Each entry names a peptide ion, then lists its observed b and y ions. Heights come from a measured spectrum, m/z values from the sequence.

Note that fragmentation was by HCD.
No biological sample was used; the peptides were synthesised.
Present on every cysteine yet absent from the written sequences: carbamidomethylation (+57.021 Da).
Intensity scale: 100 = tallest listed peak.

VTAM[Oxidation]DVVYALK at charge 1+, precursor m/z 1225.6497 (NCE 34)
> [147.113,13] "y1"
> [260.197,19] "y2"
> [331.234,29] "y3"
> [419.196,14] "b4"
> [494.297,100] "y4"
> [534.223,80] "b5"
> [593.366,51] "y5"
> [633.291,61] "b6"
> [692.434,25] "y6"
> [732.360,45] "b7"

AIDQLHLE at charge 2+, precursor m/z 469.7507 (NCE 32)
> [148.060,5] "y1"
> [185.128,28] "b2"
> [261.145,7] "y2"
> [300.155,4] "b3"
> [398.203,60] "y3"
> [428.214,1] "b4"
> [434.232,2] "y7^2"
> [511.287,17] "y4"
> [639.346,10] "y5"
> [754.373,100] "y6"
> [867.457,5] "y7"

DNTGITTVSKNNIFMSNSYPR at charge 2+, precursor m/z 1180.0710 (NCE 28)
> [175.119,9] "y1"
> [230.077,9] "b2"
> [272.172,58] "y2"
> [388.146,35] "b4"
> [435.235,14] "y3"
> [501.230,28] "b5"
> [522.267,12] "y4"
> [602.278,15] "b6"
> [636.310,18] "y5"
> [703.326,7] "b7"
> [723.342,40] "y6"
> [854.383,37] "y7"
> [879.436,34] "y15^2"
> [889.426,14] "b9"
> [929.959,58] "y16^2"
> [986.501,24] "y17^2"
> [1001.451,60] "y8"
> [1015.012,32] "y18^2"
> [1065.536,45] "y19^2"
> [1114.535,23] "y9"
> [1122.557,100] "y20^2"
> [1228.578,43] "y10"
> [1342.621,42] "y11"
> [1470.716,26] "y12"
> [1557.748,26] "y13"

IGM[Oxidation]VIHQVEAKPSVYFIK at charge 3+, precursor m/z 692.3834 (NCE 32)
> [147.113,29] "y1"
> [171.113,12] "b2"
> [260.197,14] "y2"
> [318.148,23] "b3"
> [398.213,5] "b7^2"
> [407.265,10] "y3"
> [417.217,14] "b4"
> [427.245,24] "y7^2"
> [491.292,6] "y8^2"
> [512.268,5] "b9^2"
> [526.811,4] "y9^2"
> [530.301,4] "b5"
> [547.787,2] "b10^2"
> [570.329,11] "y4"
> [591.332,2] "y10^2"
> [660.361,4] "b12^2"
> [667.360,10] "b6"
> [669.397,5] "y5"
> [704.895,8] "y12^2"
> [753.411,4] "b14^2"
> [756.429,10] "y6"
> [773.425,44] "y13^2"
> [795.418,13] "b7"
> [829.967,26] "y14^2"
> [834.943,4] "b15^2"
> [853.482,100] "y7"
> [879.501,16] "y15^2"
> [894.487,16] "b8"
> [908.477,5] "b16^2"
> [953.019,5] "y16^2"
> [981.529,31] "y17^2"
> [1023.529,18] "b9"
> [1052.614,10] "y9"
> [1094.566,22] "b10"
> [1181.656,12] "y10"
> [1222.661,6] "b11"
> [1280.725,9] "y11"
> [1408.783,5] "y12"
> [1545.842,2] "y13"

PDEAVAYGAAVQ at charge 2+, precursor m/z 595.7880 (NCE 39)
> [147.076,100] "y1"
> [213.087,20] "b2"
> [246.145,22] "y2"
> [317.182,1] "y3"
> [342.130,32] "b3"
> [413.167,48] "b4"
> [512.235,14] "b5"
> [583.272,19] "b6"
> [746.336,2] "b7"
> [803.357,9] "b8"
> [874.394,3] "b9"

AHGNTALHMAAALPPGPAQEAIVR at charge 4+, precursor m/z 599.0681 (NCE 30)
> [175.119,6] "y1"
> [209.103,8] "b2"
> [274.187,3] "y2"
> [387.271,2] "y3"
> [401.701,7] "b8^2"
> [442.253,21] "y8^2"
> [458.309,11] "y4"
> [467.222,11] "b9^2"
> [502.740,23] "b10^2"
> [519.291,9] "y10^2"
> [538.259,61] "b11^2"
> [552.253,1] "b6"
> [560.288,4] "b18^3"
> [567.817,59] "y11^2"
> [573.777,100] "b12^2"
> [587.351,14] "y5"
> [630.319,35] "b13^2"
> [665.337,4] "b7"
> [678.846,4] "b14^2"
> [715.410,22] "y6"
> [755.883,3] "b16^2"
> [786.447,12] "y7"
> [802.395,1] "b8"
> [883.500,16] "y8"
> [933.436,1] "b9"
> [940.521,22] "y9"
> [1037.574,32] "y10"
> [1075.510,1] "b11"
> [1146.547,8] "b12"
> [1259.631,12] "b13"

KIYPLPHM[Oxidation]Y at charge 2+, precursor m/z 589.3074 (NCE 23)
> [182.081,5] "y1"
> [242.186,21] "b2"
> [329.117,25] "y2"
> [387.186,6] "y6^2"
> [405.250,43] "b3"
> [425.253,10] "b7^2"
> [466.175,7] "y3"
> [468.718,16] "y7^2"
> [498.770,37] "b8^2"
> [563.228,68] "y4"
> [615.386,29] "b5"
> [676.312,4] "y5"
> [712.439,3] "b6"
> [773.365,100] "y6"
> [849.498,24] "b7"
> [936.428,91] "y7"
> [1049.512,29] "y8"

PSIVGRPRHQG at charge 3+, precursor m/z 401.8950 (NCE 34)
> [185.092,5] "b2"
> [204.098,3] "y2"
> [341.157,6] "y3"
> [404.220,3] "y7^2"
> [453.754,10] "y8^2"
> [510.297,21] "y9^2"
> [553.812,100] "y10^2"
> [594.311,11] "y5"
> [807.433,1] "y7"